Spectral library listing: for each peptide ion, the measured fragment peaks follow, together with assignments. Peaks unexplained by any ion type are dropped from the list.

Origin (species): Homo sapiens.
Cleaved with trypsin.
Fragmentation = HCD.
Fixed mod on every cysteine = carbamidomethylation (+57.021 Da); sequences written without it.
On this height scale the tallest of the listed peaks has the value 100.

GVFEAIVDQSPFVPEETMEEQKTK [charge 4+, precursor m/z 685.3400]
199.107 6 int(PE-CO)
201.086 5 int(EA)
213.159 5 int(IV)
215.102 8 int(VD)
216.097 6 int(QS)
217.133 37 int(PF-CO)
227.102 9 int(PE)
244.092 15 int(DQ)
245.128 79 int(PF)
248.160 7 y2
249.123 16 int(FE-CO)
277.117 31 int(FE)
304.165 10 b3
331.125 3 int(DQS)
332.160 17 int(SPF)
343.159 7 int(VDQ)
344.197 31 int(PFV)
348.155 31 int(FEA)
356.142 10 int(PEE)
376.255 3 y3
431.229 9 int(SPFV)
447.223 5 y7++
461.236 7 int(FEAI)
476.250 6 a5
504.243 14 b5
504.313 5 y4
564.941 9 y14+++
589.337 5 a6
617.321 14 b6
633.357 9 y5
666.307 3 y11-H2O++
666.809 3 y11-NH3++
675.316 48 y11++
717.278 4 int(PEETME)
724.850 11 y12++
762.400 12 y6
846.909 18 y14++
893.438 8 y7
994.484 10 y8
1123.525 10 y9
1252.561 3 y10
1253.572 3 y10 isotope
1331.611 5 y11-H2O
1349.623 100 y11
1448.688 6 y12
Assignment confidence: 0.90

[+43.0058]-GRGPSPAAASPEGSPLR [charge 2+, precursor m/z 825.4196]
175.119 42 y1
183.149 6 int(PL-CO)
211.144 12 int(PL)
240.134 6 int(PAA)
242.114 6 int(GPS)
257.136 31 b2
297.130 6 b3-NH3
368.229 29 y3-NH3
385.255 11 y3
498.241 8 b5
529.309 39 y5
576.803 9 y12++
755.404 25 y7
766.896 10 y16-NH3++
808.405 12 b9
816.417 27 parent-H2O++
816.909 100 parent-NH3++
842.435 16 y8
895.437 20 b10
913.474 18 y9
984.511 14 y10
1093.538 8 a12
1121.533 24 b12
1152.601 32 y12
1237.592 8 a14
1239.623 7 y13
1248.570 6 b14-NH3
1265.587 14 b14
1336.680 12 y14
1393.705 26 y15
1447.735 10 a16
1475.728 6 b16
Assignment confidence: 0.99

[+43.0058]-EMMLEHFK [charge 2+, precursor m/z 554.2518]
120.081 6 imm. F
129.102 12 y1-H2O
130.086 9 y1-NH3
145.061 42 a1
147.113 18 y1
173.056 100 b1
235.093 9 int(MM-CO)
239.113 4 int(EH-CO)
249.098 10 int(EH-H2O)
257.140 8 int(HF-CO)
263.089 6 int(MM)
267.109 18 int(EH)
285.135 19 int(HF)
294.181 24 y2
304.096 18 b2
380.193 24 int(LEH)
396.167 4 int(EHF-H2O)
414.177 10 int(EHF)
431.240 40 y3
435.137 5 b3
511.233 16 int(MLEH)
527.262 6 int(LEHF)
542.272 10 y4-H2O
560.283 23 y4
673.367 38 y5
804.407 37 y6
935.448 17 y7
Assignment confidence: 0.99